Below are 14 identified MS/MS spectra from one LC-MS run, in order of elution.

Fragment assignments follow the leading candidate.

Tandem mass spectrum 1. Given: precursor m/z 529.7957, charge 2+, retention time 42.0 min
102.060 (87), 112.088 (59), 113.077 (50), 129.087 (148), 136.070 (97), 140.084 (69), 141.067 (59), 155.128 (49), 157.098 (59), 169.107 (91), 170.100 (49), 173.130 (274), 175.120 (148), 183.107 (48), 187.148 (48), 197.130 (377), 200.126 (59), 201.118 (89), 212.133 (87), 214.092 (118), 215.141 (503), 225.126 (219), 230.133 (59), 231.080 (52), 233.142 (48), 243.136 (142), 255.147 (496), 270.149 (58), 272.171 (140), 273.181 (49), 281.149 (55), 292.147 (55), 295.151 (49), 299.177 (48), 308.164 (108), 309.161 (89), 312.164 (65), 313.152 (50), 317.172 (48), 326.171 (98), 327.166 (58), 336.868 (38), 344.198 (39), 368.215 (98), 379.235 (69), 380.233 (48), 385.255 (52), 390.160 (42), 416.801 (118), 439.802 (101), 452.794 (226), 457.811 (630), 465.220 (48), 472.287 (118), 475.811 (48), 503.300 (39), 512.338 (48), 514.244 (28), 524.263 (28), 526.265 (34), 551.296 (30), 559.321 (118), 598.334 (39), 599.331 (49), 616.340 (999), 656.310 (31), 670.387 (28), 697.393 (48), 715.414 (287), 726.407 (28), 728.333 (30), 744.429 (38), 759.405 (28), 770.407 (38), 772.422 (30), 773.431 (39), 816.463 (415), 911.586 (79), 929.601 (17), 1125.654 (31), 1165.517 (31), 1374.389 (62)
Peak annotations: 112.088 imm R-NH3; 157.098 int(VG); 175.120 y(1); 215.141 a(2); 225.126 b(2)-H2O; 243.136 b(2); 255.147 y(2)-NH3; 272.171 y(2); 326.171 b(3)-H2O; 385.255 y(3); 472.287 y(4); 559.321 y(5); 598.334 y(6)-H2O; 616.340 y(6); 697.393 y(7)-H2O; 715.414 y(7); 816.463 y(8)
Potential peptides:
  ELTVGSSLPR (0.99)
Intensity explained: 44%

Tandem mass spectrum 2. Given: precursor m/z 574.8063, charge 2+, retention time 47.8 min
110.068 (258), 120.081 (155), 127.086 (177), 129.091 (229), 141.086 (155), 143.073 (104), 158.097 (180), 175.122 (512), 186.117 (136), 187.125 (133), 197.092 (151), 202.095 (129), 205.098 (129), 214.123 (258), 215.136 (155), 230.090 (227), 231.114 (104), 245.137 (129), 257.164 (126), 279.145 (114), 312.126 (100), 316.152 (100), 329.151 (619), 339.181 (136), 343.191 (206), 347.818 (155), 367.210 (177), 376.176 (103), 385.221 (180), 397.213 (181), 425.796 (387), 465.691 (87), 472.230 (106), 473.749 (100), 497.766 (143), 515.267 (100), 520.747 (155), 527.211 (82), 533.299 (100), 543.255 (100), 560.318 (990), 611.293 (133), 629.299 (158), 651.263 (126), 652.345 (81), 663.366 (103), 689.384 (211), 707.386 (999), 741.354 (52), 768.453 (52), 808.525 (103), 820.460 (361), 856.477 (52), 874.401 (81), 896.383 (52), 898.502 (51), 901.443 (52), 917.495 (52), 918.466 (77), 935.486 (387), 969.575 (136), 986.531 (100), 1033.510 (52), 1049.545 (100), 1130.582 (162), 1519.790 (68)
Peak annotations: 120.081 imm F; 175.122 y(1); 197.092 b(2)-NH3; 205.098 int(FG); 257.164 y(2)-NH3; 329.151 b(3); 385.221 y(3)-NH3; 560.318 y(5); 629.299 b(6)-NH3; 689.384 y(6)-H2O; 707.386 y(6); 820.460 y(7); 917.495 y(8)-H2O; 918.466 y(8)-NH3; 935.486 y(8); 1049.545 y(9)
Potential peptides:
  VNDLFGTQVR (0.99)
Intensity explained: 45%

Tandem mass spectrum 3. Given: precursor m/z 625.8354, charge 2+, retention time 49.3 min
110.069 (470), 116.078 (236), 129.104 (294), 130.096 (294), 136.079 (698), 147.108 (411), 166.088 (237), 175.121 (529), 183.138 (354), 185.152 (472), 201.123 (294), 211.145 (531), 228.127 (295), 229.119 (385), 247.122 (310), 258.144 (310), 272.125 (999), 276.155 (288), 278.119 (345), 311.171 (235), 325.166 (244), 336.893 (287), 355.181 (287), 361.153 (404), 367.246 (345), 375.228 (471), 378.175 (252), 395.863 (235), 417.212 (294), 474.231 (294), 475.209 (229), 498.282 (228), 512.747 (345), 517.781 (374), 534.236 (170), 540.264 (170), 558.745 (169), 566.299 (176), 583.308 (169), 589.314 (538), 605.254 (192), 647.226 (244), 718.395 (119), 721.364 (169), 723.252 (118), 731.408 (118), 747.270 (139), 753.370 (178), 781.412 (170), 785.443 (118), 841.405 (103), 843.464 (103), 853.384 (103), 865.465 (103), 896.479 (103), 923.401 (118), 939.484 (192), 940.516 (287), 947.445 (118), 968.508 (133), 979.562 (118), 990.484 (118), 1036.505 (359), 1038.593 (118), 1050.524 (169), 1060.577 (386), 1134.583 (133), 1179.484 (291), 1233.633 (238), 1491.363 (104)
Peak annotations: 129.104 a(2); 258.144 y(2)-H2O; 272.125 b(3); 276.155 y(2); 375.228 y(3); 979.562 y(8); 1134.583 y(10)-NH3
Potential peptides:
  VGDLNYTIVEK (0.90)
Intensity explained: 14%

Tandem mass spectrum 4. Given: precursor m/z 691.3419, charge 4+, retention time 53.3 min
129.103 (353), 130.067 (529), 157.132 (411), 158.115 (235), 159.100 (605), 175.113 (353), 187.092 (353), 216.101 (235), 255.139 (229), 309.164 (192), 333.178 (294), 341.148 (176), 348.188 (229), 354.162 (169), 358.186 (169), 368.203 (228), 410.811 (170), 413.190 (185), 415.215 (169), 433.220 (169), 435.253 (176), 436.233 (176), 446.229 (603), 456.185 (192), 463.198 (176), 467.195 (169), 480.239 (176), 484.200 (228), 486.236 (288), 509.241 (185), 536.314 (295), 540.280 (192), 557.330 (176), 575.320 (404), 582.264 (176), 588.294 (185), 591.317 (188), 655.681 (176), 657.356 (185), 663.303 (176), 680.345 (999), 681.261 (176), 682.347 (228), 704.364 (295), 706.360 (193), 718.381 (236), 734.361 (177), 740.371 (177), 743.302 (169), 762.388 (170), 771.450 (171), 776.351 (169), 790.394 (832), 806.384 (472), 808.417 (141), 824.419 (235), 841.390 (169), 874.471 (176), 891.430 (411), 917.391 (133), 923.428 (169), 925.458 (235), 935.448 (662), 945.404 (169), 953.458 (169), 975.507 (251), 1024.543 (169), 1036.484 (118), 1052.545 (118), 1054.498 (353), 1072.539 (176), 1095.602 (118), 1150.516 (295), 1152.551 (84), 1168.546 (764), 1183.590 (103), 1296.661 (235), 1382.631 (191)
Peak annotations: 446.229 y(8)++; 575.320 y(5); 680.345 b(6); 790.394 y(7); 925.458 a(8); 935.448 b(8)-H2O; 953.458 b(8); 1052.545 b(9); 1054.498 y(9); 1150.516 b(20)-NH3++; 1168.546 y(10); 1296.661 y(11)
Potential peptides:
  RHIGTDWSVAIDDKNYTSQEISAR (0.90)
Intensity explained: 28%

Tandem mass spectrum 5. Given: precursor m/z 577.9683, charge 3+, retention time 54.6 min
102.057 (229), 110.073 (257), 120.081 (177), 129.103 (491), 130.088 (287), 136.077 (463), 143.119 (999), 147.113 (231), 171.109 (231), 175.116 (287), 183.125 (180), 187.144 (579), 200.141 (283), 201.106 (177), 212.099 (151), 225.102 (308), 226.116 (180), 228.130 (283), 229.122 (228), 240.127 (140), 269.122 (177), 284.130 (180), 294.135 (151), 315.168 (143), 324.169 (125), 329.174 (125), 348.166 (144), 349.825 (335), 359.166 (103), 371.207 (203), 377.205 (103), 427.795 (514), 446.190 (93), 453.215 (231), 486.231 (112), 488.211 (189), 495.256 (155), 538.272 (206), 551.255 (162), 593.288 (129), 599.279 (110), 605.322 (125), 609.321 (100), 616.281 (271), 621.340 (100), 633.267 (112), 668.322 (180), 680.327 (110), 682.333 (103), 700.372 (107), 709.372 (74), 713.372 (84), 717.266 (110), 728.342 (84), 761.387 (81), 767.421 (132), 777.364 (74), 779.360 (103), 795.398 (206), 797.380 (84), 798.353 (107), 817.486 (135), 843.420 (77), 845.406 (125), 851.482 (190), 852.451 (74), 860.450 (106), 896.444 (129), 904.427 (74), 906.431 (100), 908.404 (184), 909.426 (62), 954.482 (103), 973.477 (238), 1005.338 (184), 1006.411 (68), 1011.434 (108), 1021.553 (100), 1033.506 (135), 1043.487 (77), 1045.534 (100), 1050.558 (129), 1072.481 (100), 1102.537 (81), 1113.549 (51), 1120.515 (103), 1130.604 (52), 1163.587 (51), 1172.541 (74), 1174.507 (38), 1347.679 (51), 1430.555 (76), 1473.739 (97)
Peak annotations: 102.057 imm E; 110.073 imm H; 129.103 y(1)-H2O; 130.088 y(1)-NH3; 136.077 imm Y; 143.119 a(2); 147.113 y(1); 315.168 int(NIS); 324.169 int(SHV); 377.205 y(3); 453.215 int(SHVE); 605.322 b(11)-H2O++; 668.322 y(5); 779.360 y(6)-H2O; 797.380 y(6); 896.444 y(7); 1033.506 y(8); 1102.537 y(9)-H2O; 1120.515 y(9); 1347.679 y(11)
Potential peptides:
  GITINISHVEYQTEK (0.99)
Intensity explained: 29%

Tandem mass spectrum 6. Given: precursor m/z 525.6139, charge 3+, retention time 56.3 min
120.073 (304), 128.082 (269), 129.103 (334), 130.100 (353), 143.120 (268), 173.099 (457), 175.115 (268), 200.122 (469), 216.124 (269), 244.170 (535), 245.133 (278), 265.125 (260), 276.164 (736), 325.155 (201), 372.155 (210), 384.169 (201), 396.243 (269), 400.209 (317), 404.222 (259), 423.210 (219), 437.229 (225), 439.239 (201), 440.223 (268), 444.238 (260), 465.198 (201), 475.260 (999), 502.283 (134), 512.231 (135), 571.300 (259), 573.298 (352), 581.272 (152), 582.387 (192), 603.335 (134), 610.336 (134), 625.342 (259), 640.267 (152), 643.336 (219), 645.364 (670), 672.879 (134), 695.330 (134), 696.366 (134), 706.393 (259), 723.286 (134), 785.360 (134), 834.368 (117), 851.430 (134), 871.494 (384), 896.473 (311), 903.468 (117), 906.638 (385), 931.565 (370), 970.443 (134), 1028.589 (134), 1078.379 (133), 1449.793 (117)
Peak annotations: 175.115 y(1); 276.164 y(2); 404.222 y(3); 475.260 y(4); 573.298 b(5); 645.364 y(6); 970.443 b(9)-NH3
Potential peptides:
  AKEIMDELGIAQTR (0.90)
Intensity explained: 23%

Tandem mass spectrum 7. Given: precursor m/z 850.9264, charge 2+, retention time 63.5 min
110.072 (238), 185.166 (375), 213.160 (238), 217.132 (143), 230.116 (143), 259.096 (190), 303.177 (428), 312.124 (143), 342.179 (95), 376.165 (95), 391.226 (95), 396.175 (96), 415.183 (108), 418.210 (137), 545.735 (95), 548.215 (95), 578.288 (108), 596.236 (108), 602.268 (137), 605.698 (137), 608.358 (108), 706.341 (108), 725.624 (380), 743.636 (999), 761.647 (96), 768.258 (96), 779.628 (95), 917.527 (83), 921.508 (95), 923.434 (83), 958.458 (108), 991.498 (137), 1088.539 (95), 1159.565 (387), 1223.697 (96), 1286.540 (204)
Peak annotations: 185.166 a(2); 213.160 b(2); 303.177 y(2); 418.210 y(3); 991.498 y(8); 1159.565 y(10)
Potential peptides:
  LVEEAPAPFLTDDQR (0.90)
Intensity explained: 27%

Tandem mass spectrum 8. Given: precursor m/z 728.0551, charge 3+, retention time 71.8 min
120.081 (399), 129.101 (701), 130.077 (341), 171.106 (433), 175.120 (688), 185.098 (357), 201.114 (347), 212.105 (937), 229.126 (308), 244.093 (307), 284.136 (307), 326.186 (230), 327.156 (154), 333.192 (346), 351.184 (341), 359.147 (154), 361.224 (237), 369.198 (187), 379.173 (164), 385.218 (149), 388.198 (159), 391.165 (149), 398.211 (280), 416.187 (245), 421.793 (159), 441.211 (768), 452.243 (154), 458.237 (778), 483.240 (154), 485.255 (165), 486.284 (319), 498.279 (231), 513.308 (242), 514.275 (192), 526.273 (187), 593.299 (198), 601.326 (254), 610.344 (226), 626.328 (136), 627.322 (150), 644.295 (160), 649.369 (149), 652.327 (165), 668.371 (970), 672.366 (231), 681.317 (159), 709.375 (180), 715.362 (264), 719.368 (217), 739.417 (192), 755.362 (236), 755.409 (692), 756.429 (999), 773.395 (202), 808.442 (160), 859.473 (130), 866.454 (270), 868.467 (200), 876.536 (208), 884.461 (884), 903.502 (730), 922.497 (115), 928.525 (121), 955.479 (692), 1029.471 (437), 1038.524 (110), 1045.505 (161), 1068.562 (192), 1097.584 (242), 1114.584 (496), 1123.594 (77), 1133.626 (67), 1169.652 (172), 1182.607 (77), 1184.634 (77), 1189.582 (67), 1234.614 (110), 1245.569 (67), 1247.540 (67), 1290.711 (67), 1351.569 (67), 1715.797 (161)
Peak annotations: 120.081 imm F; 175.120 y(1); 244.093 int(NE); 369.198 y(7)-H2O++; 441.211 y(4)-NH3; 452.243 b(8)++; 458.237 y(4); 526.273 y(10)-NH3++; 610.344 b(6)-NH3; 668.371 y(6); 755.409 y(7); 756.429 b(7); 884.461 y(8); 903.502 b(8); 955.479 y(9); 1068.562 y(10); 1097.584 b(10)-NH3; 1114.584 b(10); 1182.607 y(11)
Potential peptides:
  KLTGINEFPNLAESPLPADR (0.99)
Intensity explained: 42%

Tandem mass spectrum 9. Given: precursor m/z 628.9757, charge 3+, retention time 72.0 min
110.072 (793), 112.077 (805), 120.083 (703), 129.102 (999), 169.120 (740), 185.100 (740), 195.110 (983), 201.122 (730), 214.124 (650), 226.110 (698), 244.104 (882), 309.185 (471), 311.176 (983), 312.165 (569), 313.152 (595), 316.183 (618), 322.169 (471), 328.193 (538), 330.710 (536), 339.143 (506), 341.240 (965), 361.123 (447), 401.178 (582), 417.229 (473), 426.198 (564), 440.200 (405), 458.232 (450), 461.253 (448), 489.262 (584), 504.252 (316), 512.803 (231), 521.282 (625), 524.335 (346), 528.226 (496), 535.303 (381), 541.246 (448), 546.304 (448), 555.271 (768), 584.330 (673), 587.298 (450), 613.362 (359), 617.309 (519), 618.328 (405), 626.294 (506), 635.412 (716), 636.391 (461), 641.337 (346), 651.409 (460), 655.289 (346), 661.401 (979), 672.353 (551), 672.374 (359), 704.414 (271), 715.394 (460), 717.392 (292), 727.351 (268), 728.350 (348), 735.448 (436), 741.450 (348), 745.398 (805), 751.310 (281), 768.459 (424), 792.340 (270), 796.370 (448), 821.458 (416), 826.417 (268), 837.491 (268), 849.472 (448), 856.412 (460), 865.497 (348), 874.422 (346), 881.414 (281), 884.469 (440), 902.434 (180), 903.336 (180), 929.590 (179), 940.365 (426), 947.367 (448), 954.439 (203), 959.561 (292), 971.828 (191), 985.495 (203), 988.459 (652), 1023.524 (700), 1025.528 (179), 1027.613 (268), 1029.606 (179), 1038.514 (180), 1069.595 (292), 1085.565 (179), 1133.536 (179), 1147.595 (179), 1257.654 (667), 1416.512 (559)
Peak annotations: 361.123 b(3); 728.350 y(6)-NH3; 745.398 y(6); 856.412 y(7)-H2O; 874.422 y(7); 988.459 y(8)
Potential peptides:
  MDNPVNILNEQEALER (0.90)
Intensity explained: 7%

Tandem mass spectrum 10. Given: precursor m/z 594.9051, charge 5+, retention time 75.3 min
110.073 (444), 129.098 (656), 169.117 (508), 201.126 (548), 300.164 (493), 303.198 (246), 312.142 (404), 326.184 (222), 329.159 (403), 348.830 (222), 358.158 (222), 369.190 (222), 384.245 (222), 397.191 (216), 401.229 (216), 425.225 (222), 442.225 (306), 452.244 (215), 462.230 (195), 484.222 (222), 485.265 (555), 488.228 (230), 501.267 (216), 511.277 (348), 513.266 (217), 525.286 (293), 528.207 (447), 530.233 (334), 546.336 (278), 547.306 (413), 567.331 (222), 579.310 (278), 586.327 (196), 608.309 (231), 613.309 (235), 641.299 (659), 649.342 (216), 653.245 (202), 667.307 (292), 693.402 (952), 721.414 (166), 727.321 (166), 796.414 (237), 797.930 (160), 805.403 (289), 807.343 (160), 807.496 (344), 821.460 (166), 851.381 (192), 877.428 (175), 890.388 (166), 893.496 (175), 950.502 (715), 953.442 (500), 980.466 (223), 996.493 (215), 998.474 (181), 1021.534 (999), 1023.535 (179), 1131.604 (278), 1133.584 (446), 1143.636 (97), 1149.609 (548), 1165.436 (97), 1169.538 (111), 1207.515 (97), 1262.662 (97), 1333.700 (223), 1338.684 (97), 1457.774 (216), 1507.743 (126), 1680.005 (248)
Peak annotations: 110.073 imm H; 312.142 b(5)-H2O++; 358.158 b(3)-H2O; 442.225 int(IQAE); 511.277 y(9)++; 528.207 int(MMHQ); 546.336 y(5); 641.299 b(5); 693.402 y(6); 821.460 y(7); 950.502 y(8); 953.442 b(9); 1021.534 y(9); 1131.604 y(10)-H2O; 1149.609 y(10); 1262.662 y(11); 1333.700 y(12)
Potential peptides:
  IMMHQPSAGVGGTAADIAIQAEQFAATKR (0.90)
Intensity explained: 36%

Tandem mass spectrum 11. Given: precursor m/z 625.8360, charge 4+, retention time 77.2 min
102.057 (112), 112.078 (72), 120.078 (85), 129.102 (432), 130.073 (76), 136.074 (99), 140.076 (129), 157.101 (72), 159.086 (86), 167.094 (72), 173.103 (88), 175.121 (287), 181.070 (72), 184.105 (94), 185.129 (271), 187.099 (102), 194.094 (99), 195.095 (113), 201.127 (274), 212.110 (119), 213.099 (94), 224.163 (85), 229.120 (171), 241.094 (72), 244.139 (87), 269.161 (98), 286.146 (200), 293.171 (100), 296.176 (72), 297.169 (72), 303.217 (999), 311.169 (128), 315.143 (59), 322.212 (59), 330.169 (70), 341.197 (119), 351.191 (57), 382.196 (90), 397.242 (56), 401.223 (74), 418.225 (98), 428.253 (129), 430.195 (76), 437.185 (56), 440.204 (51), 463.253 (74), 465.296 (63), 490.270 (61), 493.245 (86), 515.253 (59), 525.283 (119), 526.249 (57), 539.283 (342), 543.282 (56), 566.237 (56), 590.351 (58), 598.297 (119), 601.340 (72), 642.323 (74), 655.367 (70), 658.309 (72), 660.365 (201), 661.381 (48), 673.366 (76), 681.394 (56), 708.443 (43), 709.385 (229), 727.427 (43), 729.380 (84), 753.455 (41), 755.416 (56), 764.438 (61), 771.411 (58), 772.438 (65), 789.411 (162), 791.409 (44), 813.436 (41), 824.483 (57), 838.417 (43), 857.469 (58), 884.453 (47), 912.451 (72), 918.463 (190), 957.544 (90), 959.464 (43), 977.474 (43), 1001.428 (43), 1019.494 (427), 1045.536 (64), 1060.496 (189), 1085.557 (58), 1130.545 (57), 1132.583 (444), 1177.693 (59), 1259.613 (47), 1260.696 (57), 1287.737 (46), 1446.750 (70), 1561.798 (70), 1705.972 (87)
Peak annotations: 102.057 imm E; 175.121 y(1); 303.217 y(2); 311.169 b(3)-H2O; 428.253 int(GEKL); 430.195 int(DGEK); 539.283 b(5)-H2O; 660.365 y(5); 709.385 b(7)-H2O; 771.411 y(6)-H2O; 789.411 y(6); 791.409 y(21)+++; 912.451 b(17)-NH3++; 918.463 y(7); 1019.494 y(8); 1132.583 y(9); 1260.696 y(10); 1446.750 y(12); 1561.798 y(13)
Potential peptides:
  QTVIDLGLVDGEKLTEEELDKR (0.99)
Intensity explained: 37%

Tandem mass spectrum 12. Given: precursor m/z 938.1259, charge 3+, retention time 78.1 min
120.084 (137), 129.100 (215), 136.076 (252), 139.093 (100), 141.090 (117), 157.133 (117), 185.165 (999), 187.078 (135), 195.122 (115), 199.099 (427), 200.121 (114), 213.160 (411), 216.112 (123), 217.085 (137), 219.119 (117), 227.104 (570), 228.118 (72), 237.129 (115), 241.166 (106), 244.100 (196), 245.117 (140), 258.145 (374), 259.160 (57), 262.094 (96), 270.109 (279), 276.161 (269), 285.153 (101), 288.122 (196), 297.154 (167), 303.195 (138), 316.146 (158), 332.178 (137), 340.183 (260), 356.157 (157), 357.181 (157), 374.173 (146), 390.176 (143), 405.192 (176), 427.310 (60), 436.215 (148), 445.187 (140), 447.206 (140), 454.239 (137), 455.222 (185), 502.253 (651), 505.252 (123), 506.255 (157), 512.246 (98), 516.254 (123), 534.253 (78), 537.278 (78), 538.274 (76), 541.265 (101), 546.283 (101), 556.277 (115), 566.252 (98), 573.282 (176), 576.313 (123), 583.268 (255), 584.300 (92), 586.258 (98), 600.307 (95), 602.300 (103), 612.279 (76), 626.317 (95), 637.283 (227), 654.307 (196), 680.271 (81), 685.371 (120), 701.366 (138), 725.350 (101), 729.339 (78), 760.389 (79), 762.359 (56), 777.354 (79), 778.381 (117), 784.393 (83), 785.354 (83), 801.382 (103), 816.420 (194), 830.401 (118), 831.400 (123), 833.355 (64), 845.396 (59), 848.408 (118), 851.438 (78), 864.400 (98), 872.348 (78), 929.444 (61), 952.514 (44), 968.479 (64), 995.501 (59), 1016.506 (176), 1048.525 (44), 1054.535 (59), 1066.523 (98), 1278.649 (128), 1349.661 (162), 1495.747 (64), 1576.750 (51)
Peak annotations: 136.076 imm Y; 185.165 a(2); 213.160 b(2); 258.145 y(2)-H2O; 270.109 int(ADT-H2O); 276.161 y(2); 288.122 int(ADT); 405.192 y(3); 502.253 y(4); 573.282 y(5); 654.307 int(PELNEA); 760.389 b(7); 784.393 y(14)++; 816.420 y(7); 1016.506 y(9); 1066.523 y(19)-H2O++; 1349.661 y(12)
Potential peptides:
  VLADTYPELNEAFAFDSIDKAPEEK (0.90)
Intensity explained: 32%

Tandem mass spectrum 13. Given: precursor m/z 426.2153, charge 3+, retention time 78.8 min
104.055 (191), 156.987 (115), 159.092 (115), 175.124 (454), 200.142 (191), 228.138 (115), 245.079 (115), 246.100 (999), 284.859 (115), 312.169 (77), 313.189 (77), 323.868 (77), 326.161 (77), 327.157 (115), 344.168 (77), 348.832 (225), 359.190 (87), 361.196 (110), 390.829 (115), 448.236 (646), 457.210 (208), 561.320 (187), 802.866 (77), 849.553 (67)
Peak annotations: 104.055 imm M; 159.092 imm W; 344.168 y(2)-NH3; 361.196 y(2); 448.236 y(3); 561.320 y(4)
Potential peptides:
  MNIIDELSWR (0.90)
Intensity explained: 29%

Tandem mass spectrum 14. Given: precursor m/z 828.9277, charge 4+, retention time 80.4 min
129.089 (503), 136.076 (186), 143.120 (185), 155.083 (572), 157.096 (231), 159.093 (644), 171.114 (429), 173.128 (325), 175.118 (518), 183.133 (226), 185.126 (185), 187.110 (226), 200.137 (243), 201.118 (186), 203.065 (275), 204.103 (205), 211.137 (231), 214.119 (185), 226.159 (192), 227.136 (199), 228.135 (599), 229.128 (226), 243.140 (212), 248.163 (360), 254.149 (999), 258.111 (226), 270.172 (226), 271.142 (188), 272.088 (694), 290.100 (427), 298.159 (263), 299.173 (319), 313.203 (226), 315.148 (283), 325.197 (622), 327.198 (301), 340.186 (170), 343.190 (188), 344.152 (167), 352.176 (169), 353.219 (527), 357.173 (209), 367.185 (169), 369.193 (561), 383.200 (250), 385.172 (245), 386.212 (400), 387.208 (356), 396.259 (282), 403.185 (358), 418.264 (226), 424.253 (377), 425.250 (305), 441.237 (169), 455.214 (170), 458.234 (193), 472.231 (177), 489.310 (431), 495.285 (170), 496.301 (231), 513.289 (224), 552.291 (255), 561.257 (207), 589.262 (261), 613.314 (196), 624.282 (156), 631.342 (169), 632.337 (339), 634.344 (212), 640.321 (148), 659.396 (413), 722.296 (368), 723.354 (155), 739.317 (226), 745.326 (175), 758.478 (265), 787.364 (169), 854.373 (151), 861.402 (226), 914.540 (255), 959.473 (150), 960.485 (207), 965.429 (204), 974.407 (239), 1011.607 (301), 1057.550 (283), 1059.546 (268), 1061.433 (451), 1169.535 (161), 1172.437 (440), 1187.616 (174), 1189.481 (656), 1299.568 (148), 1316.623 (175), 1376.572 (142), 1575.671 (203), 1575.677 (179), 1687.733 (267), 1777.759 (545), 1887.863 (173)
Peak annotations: 136.076 imm Y; 159.093 imm W; 203.065 b(2); 248.163 y(2); 272.088 b(3)-H2O; 290.100 b(3); 385.172 b(4)-H2O; 403.185 b(4); 418.264 y(4); 489.310 y(5); 589.262 b(5); 659.396 y(7); 758.478 y(8); 1011.607 y(11); 1777.759 b(15)
Potential peptides:
  SDSLWQSHDDRYTADQVAIIPGVVAVAGITK (0.90)
Intensity explained: 20%

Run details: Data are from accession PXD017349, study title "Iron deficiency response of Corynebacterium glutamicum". Derived from Corynebacterium glutamicum ATCC 13032. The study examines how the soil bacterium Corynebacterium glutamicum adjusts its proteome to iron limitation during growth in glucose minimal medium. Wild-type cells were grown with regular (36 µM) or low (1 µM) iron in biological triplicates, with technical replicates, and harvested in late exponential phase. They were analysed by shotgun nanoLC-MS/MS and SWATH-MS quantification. The digesting enzyme was trypsin. MS/MS acquired on TripleTOF 6600.